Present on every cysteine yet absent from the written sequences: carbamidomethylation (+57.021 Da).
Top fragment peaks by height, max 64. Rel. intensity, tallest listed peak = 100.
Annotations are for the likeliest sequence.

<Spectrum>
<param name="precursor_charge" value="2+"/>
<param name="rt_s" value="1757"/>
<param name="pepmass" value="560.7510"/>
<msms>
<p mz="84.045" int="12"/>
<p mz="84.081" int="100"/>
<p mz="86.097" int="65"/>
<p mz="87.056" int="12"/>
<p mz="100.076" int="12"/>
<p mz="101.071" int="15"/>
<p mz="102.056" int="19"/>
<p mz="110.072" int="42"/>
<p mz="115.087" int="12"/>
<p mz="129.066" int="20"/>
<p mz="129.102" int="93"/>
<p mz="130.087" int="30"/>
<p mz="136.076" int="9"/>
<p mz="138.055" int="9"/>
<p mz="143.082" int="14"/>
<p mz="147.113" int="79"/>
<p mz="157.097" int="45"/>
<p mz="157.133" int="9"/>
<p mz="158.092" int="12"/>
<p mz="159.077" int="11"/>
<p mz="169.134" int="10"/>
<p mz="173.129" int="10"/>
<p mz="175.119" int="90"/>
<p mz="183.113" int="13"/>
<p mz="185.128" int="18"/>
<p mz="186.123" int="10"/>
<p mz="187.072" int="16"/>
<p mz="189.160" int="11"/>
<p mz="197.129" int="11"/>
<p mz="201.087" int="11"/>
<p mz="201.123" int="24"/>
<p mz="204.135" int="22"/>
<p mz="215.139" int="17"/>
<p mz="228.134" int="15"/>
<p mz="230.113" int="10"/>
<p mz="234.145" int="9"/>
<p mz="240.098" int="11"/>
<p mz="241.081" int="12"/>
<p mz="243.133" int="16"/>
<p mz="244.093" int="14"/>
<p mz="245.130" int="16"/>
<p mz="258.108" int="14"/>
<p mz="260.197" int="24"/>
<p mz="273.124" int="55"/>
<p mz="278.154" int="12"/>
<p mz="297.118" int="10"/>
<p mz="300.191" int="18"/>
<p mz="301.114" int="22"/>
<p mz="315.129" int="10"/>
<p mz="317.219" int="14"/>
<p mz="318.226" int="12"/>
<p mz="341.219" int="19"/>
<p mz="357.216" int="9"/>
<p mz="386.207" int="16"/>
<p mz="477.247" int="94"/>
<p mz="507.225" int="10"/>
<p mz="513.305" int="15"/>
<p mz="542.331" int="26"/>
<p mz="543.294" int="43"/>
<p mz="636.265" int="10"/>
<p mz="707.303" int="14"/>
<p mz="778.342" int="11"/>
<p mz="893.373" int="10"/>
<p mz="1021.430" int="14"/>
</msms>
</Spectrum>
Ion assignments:
mz,ion
147.113,y1
278.154,y2
507.225,y4
636.265,y5
707.303,y6
778.342,y7
893.373,y8
1021.430,y10
157.097,b2
228.134,b3
130.087,y1-NH3
129.102,a2
244.093,internal GAD
258.108,internal ADA
297.118,internal AEN-H2O
315.129,internal AEN
84.045,immonium E-H2O
84.081,immonium K-NH3
87.056,immonium N
102.056,immonium E
Assignment: VGADAAENDMK
Confidence in the match: 99%
Next best: none
Modifications: none
Formula: C44H73N13O19S
Mass error: +0.7 ppm
Explained intensity: 36%
Backbone bonds with an ion: 9 of 10
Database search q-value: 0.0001
Source protein: Laminin-like protein lam-2 (lam-2, Q18823)
Protein positions: 1140-1150
Organism: Caenorhabditis elegans

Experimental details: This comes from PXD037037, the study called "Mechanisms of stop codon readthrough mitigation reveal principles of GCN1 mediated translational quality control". Species listed for the study: Caenorhabditis elegans and Homo sapiens. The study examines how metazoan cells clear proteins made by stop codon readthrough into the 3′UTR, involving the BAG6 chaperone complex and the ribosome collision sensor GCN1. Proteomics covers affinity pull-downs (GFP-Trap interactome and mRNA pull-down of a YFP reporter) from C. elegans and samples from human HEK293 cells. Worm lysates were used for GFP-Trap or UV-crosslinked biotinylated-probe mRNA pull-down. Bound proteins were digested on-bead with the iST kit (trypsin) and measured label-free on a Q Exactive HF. Enzyme used for proteolysis: trypsin. Fragmentation by HCD; spectra measured on Q Exactive HF.